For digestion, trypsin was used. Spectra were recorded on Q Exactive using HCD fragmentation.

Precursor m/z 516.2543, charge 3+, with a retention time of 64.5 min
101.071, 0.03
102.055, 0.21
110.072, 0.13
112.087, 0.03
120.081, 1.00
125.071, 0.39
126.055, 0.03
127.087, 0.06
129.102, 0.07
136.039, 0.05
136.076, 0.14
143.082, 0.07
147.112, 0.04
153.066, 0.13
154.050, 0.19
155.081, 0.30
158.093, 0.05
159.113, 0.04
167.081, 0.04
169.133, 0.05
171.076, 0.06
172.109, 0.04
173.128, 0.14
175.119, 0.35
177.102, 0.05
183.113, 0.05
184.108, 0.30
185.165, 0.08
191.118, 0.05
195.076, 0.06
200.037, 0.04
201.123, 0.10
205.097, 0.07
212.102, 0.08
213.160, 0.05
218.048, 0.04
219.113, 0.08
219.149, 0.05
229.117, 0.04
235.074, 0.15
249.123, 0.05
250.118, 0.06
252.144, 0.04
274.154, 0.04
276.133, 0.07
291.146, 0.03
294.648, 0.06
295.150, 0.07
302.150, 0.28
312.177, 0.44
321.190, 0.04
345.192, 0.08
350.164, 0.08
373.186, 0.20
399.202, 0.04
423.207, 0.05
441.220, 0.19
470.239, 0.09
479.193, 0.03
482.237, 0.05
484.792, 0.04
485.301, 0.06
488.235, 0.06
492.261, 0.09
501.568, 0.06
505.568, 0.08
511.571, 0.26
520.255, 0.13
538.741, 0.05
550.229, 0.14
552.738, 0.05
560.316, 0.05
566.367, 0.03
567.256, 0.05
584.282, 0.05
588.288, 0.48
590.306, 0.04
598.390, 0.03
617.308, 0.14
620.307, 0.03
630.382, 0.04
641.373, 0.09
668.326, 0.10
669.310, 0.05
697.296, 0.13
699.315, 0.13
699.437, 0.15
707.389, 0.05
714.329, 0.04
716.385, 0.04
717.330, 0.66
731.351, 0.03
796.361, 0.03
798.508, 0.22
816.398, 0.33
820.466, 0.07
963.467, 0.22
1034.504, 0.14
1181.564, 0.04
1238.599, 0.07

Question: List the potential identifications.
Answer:
1. NPPGFAFVEFEHR [very high]

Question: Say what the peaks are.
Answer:
- 102.055: immonium E
- 110.072: immonium H
- 112.087: immonium R-NH3
- 120.081: immonium F
- 127.087: PG-CO internal
- 155.081: PG internal
- 158.093: y1-NH3
- 175.119: y1
- 177.102: GF-CO internal
- 184.108: a2
- 191.118: FA-CO internal
- 195.076: b2-NH3
- 201.123: VE-CO internal
- 205.097: GF internal
- 212.102: b2
- 219.113: FA internal
- 229.117: VE internal
- 276.133: GFA internal
- 291.146: b3-H2O
- 294.648: y4 2+
- 295.150: y2-NH3
- 302.150: PGF internal
- 312.177: y2
- 350.164: y5-H2O 2+
- 373.186: PGFA internal
- 399.202: PPGF internal
- 423.207: y3-H2O
- 441.220: y3
- 470.239: PPGFA internal
- 482.237: y7 2+
- 520.255: PGFAF internal
- 567.256: b6-NH3
- 584.282: b6
- 588.288: y4
- 617.308: PPGFAF internal
- 668.326: y11 2+
- 699.315: y5-H2O
- 714.329: b7-NH3
- 717.330: y5
- 731.351: b7
- 816.398: y6
- 963.467: y7
- 1034.504: y8
- 1181.564: y9
- 1238.599: y10

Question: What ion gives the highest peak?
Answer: Peak at m/z 120.081, assigned immonium F: the immonium ion of phenylalanine.